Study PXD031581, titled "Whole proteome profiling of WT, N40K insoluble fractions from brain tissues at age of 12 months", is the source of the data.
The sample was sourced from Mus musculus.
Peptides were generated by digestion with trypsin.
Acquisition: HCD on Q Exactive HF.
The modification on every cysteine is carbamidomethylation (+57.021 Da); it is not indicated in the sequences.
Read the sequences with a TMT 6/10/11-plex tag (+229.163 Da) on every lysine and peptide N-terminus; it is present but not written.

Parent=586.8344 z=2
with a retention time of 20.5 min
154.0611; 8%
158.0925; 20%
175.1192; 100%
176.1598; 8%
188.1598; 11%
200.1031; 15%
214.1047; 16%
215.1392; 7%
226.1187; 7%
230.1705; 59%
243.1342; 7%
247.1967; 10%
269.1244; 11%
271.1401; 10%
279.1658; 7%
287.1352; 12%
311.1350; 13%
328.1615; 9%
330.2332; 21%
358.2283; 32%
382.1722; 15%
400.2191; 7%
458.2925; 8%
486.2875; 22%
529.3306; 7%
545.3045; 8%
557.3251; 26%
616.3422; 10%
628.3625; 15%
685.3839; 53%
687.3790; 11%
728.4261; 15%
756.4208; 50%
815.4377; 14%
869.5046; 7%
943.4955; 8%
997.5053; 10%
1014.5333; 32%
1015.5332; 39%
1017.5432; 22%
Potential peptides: {"QQAAGALER": "confident"}
Modified residues: only the fixed ones | Molecular formula: C46[13C]4H86N15[15N]O16 | Error: +2.6 ppm | Explained intensity: 72% | Cleavages seen: 8 of 8 | From protein: Short transient receptor potential channel 4 (Trpc4, Q9QUQ5) | Protein's organism: Mus musculus | Observed mass: 1171.654 Da | Order not fixed by the main ion series: none
Explained peaks: 158.0925 y1-17, 175.1192 y1, 200.1031 internal QA, 215.1392 internal LE-28, 230.1705 intact tag, 243.1342 internal LE, 271.1401 internal QAA, 287.1352 y2-17, 328.1615 internal QAAG, 330.2332 a1, 358.2283 b1, 400.2191 y3-17, 458.2925 a2, 486.2875 b2, 529.3306 a3, 545.3045 y5, 557.3251 b3, 616.3422 y6, 628.3625 b4, 685.3839 b5, 687.3790 y7, 728.4261 a6, 756.4208 b6, 815.4377 y8, 869.5046 b7